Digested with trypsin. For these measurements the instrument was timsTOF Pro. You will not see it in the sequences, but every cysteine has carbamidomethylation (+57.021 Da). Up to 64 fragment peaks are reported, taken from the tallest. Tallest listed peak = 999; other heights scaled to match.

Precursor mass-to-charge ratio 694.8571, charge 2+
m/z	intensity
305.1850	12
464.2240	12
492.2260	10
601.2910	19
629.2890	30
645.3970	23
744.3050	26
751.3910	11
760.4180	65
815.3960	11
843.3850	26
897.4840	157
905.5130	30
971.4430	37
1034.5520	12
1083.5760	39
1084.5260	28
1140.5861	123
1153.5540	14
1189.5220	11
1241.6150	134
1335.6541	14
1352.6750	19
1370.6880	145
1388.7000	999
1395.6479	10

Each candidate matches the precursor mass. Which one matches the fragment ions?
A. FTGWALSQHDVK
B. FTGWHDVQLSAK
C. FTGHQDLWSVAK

B

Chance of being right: 99%
Peak labels: 1388.7000 is precursor; 897.4840 is y8; 1140.5861 is y10; 760.4180 is y7; 1083.5760 is y9; 971.4430 is b8; 629.2890 is b5; 1084.5260 is b9; 744.3050 is b6; 843.3850 is b7; 645.3970 is y6; 601.2910 is a5; 1153.5540 is b10-H2O; 305.1850 is y3; 492.2260 is b4